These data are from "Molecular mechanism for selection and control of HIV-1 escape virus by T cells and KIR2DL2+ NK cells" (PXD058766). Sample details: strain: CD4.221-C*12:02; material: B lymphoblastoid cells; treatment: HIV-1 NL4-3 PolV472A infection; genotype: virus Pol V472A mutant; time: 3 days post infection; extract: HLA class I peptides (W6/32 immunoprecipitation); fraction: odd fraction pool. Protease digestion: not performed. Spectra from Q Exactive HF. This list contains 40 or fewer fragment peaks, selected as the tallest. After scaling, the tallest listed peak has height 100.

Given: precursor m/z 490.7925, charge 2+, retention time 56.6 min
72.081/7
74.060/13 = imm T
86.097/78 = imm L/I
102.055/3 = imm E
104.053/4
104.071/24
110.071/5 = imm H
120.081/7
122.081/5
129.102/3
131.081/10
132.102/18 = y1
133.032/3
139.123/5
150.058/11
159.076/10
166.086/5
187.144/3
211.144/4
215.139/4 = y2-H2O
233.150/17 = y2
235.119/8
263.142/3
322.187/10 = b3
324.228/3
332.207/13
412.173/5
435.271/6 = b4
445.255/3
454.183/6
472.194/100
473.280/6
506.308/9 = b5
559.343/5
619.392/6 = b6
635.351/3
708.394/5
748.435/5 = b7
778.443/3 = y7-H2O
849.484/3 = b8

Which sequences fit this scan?
IAHIALETL, 0.99